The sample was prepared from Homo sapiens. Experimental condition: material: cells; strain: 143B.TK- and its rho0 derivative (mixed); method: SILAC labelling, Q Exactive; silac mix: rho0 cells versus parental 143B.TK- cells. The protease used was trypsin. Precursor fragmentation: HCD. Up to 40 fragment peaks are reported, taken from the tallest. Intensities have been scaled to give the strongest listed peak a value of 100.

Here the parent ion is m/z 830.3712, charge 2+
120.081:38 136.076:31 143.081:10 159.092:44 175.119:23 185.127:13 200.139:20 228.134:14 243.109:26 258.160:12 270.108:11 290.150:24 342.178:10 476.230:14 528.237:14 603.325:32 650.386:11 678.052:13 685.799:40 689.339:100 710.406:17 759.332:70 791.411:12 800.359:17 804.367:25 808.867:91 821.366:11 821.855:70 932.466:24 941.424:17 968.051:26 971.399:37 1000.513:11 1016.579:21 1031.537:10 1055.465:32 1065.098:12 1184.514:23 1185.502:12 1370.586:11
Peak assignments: 175.119: y1 +R, 689.339: y6, 804.367: y7 +D, 941.424: y8 +H, 1055.465: y9 +N, 528.237: y9++, 1184.514: y10 +E, 1370.586: y11 +W, 685.799: y11++, 759.332: y12++ +F, 143.081: b1 +(+43.01)-V, 290.150: b2 +F, 476.230: b3 +W, 971.399: b7, 821.366: p-H2O++, 821.855: p-NH3++, 120.081: Imm-F, 159.092: Imm-W
Matches:
- (+43.01)-VFWENHDPTQGMR 0.99
Modifications: carbamylation on the N-terminus
Molecular formula: C72H102N22O22S
Calculated mass: 1658.7260 Da
Precursor error: +1.1 ppm
Explained intensity: 57%
Bonds covered: 8 of 12
From protein: Mitochondrial peptide methionine sulfoxide reductase (MSRA, Q9UJ68)
Organism: Homo sapiens
Stretches of unproven order: P8-M12